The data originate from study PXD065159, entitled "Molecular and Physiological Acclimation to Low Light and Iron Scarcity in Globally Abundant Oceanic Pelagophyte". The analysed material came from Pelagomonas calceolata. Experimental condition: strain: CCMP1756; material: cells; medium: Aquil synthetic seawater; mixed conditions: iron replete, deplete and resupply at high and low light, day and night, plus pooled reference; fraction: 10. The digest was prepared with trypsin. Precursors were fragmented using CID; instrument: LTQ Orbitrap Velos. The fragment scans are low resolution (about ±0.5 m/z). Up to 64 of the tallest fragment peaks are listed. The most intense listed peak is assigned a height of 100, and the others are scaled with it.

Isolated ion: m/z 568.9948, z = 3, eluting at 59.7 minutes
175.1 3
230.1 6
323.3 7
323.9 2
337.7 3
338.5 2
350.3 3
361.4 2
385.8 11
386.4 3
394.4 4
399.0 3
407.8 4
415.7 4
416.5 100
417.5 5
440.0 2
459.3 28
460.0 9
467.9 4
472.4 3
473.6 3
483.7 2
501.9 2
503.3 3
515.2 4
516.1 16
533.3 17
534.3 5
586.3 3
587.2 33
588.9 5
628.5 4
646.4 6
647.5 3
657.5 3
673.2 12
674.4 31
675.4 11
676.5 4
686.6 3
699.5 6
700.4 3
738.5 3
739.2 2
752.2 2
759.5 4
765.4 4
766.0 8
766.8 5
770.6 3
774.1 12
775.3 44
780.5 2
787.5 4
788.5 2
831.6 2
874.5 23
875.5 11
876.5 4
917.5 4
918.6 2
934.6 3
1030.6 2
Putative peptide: [TMT6plex]-MGDILDGELK[TMT6plex]R (firm)
Modified residues: a TMT 6/10/11-plex tag on the N-terminus and a TMT 6/10/11-plex tag on K10; Formula: C68[13C]8H131N17[15N]2O22S; Calculated mass: 1703.9646 Da; Mass error: -1.2 ppm; Matched intensity: 45%; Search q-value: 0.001; Residues the ladder does not order: G2-D3, G7-K10
Interpreted peaks:
y1 175.1
y5 831.6
y5++ 416.5
y8++ 587.2
y10++ 673.2
b1 361.4
b3 533.3
b4 646.4
b5 759.5
b6 874.5
b10++ 766.0
y8-H2O+++ 385.8
b3 M+1 534.3
b4 M+1 647.5
b6 M+1 875.5